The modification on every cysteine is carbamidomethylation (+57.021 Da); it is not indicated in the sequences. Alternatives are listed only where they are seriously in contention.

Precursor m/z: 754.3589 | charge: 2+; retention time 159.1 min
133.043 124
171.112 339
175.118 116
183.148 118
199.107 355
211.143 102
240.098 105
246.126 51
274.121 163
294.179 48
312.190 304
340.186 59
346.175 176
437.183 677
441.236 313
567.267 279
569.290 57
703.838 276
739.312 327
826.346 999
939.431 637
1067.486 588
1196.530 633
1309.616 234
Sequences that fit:
  TPLEQLSGDNFMR | more likely than not, 65%
  TPIEQLSGDNFMR | less likely, 25%
Neutral mass: 1506.703 Da
Explained peaks (first sequence):
826.346  y7
939.431  y8
1196.530  y10
1067.486  y9
199.107  b2
171.112  a2
739.312  y6
441.236  b4
312.190  b3
567.267  y4
703.838  y12²⁺
1309.616  y11
183.148  int. PL-CO
175.118  y1
211.143  int. PL
340.186  int. PLE
569.290  b5
294.179  b3-H2O

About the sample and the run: In terms of species, the sample is from Pseudomonas putida KT2440. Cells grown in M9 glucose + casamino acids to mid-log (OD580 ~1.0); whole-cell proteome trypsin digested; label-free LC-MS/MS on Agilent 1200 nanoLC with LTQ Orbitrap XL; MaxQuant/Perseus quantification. Sample details: strain: PaW85 (KT2440 isogenic); material: whole cells; genotype: rluA deletion; medium: M9 glucose + casamino acids; time: mid-log phase. The proteins were cleaved with trypsin. The measurements were made on LTQ Orbitrap XL.